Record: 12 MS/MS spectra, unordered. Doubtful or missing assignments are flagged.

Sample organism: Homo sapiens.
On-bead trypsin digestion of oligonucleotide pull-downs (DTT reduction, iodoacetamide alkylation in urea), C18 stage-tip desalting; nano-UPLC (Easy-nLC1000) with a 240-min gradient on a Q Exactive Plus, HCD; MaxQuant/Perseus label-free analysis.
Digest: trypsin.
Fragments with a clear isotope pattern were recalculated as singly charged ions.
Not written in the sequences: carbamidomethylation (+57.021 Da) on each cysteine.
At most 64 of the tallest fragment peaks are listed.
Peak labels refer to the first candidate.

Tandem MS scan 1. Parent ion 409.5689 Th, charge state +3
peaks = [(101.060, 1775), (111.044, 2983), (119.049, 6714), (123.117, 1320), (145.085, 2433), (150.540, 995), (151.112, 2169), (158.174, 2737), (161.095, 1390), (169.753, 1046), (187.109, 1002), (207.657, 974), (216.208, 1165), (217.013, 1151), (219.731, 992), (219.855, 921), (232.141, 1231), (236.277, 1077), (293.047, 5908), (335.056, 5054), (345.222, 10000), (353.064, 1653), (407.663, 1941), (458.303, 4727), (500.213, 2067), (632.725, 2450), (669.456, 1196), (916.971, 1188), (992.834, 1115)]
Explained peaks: 232.141 = y2, 345.222 = y3, 458.303 = y4, 500.213 = b5
Rank 1: VPDGMVGLIIGR
Confidence in the match: 90%
Error: -0.3 ppm; Protein: Far upstream element-binding protein 2 (KHSRP, Q92945)

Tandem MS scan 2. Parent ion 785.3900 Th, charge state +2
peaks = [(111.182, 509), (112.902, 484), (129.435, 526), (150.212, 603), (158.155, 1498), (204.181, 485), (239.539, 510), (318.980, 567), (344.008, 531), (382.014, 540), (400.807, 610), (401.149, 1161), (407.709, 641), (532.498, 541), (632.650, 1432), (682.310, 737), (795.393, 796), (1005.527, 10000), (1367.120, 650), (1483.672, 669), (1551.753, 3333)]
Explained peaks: 401.149 = b4-NH3, 682.310 = y5, 795.393 = y6, 1005.527 = y8
Rank 1: QTMGFPLLTYQDR
Confidence in the match: 90%
Error: -0.2 ppm; Protein: DNA-directed RNA polymerase I subunit RPA2 (POLR1B, Q9H9Y6)

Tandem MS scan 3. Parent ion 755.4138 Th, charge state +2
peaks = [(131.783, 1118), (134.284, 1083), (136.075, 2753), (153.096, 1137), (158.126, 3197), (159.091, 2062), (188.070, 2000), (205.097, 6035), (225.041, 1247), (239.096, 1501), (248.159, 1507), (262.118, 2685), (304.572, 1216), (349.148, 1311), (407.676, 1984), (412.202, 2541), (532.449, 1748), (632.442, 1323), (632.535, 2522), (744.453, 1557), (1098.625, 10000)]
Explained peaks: 159.091 = Imm-W, 248.159 = y2, 412.202 = b3, 744.453 = y7, 1098.625 = y10
Rank 1: WPQPWALGQVVTK
Confidence in the match: 90%
Error: -0.6 ppm; Protein: Leucine-rich repeat and WD repeat-containing protein 1 (LRWD1, Q9UFC0)

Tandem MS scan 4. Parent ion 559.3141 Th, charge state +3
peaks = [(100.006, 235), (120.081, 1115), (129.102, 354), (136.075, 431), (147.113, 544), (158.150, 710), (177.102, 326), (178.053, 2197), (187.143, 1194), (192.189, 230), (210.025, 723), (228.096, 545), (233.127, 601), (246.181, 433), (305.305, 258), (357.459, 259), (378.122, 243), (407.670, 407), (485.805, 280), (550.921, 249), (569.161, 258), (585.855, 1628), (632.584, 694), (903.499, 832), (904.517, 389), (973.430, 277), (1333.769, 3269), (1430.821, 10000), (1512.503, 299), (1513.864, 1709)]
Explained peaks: 129.102 = y1-H2O, 136.075 = Imm-Y, 147.113 = y1, 228.096 = b3-H2O, 246.181 = y2, 585.855 = y11(2+), 1333.769 = y12, 1430.821 = y13, 1513.864 = y14-H2O
Rank 1: GSTPYGGVKLEDLIVK
Confidence in the match: 90%
Error: +0.7 ppm; Protein: Acetyl-CoA acetyltransferase, mitochondrial (ACAT1, P24752)

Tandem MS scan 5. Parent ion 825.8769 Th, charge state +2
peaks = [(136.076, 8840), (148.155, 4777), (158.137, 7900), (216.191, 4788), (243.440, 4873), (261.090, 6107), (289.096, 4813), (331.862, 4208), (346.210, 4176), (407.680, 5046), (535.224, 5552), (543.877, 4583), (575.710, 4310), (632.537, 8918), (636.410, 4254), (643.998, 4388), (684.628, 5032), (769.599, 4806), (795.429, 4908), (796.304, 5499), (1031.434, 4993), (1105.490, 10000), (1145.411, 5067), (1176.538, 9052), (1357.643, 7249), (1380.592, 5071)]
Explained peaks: 261.090 = b2, 535.224 = y4, 1105.490 = y9, 1176.538 = y10
Rank 1: EMLTADNLDIDNMR
Confidence in the match: 90%
Error: +0.2 ppm; Protein: Pseudouridylate synthase 7 homolog (PUS7, Q96PZ0)

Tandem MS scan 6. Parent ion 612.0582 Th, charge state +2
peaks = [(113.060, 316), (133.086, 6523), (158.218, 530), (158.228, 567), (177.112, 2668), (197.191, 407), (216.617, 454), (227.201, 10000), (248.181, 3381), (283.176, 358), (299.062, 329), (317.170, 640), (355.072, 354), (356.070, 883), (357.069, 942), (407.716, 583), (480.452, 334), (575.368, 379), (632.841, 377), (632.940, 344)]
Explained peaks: none
Rank 1: not identified

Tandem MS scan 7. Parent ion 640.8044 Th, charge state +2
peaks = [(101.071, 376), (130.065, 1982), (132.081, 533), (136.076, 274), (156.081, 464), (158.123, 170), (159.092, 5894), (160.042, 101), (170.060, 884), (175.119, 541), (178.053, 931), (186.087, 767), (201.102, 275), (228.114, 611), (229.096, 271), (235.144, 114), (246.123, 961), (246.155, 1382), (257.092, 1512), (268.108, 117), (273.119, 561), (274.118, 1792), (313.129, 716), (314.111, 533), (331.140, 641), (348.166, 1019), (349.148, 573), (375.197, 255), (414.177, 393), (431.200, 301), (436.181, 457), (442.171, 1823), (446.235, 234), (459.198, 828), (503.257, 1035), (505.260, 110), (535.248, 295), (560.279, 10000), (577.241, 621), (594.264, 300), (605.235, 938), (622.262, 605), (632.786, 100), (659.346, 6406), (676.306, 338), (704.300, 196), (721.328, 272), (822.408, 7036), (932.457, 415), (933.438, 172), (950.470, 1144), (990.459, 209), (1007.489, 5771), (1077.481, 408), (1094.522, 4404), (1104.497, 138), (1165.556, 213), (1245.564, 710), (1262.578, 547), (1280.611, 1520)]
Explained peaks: none
Rank 1: no reliable match

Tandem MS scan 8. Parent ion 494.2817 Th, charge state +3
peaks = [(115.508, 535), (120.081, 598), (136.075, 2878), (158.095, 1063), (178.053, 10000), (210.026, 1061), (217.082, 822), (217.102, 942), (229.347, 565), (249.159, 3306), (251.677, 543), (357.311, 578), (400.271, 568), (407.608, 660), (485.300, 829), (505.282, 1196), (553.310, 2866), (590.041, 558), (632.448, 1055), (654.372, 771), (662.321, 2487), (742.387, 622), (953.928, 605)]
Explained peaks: 136.075 = Imm-Y, 249.159 = a2, 485.300 = y4, 553.310 = y9(2+), 654.372 = y5-NH3
Rank 1: LYVPHSLWPQIK
Confidence in the match: 55%
Not ruled out: something unlisted - 45%

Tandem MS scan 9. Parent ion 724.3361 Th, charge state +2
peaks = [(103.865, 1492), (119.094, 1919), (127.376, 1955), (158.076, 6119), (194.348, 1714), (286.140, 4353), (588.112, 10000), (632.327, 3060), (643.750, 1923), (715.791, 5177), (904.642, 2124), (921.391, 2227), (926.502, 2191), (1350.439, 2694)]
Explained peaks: 286.140 = b3, 921.391 = y8
Rank 1: LGDLQADSEESQR
Confidence in the match: 60%
Not ruled out: something unlisted - 40%

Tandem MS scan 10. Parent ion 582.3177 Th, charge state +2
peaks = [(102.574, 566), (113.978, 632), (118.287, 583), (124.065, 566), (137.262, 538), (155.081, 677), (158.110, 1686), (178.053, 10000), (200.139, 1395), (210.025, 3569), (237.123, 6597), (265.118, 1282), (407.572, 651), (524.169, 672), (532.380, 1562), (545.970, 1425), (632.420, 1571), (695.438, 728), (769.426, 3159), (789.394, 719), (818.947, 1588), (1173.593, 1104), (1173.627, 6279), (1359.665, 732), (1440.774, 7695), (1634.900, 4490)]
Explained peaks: none
Rank 1: not identified

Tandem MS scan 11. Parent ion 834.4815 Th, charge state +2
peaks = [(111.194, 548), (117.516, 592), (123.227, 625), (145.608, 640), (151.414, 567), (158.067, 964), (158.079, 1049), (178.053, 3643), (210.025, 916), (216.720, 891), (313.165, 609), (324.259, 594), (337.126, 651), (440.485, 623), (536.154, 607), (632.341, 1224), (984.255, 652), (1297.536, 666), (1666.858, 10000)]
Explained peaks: 632.341 = y5
Rank 1: RPRVVLDVTEQISR
Confidence in the match: 60%
Not ruled out: something unlisted - 40%

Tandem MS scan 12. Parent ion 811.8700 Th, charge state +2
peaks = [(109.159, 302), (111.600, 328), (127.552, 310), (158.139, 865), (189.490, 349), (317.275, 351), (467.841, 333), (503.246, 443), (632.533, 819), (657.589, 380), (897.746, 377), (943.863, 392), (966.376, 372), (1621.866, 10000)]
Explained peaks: 503.246 = y5
Rank 1: GDNSSVSSLCISPDGK
Confidence in the match: 60%
Not ruled out: something unlisted - 40%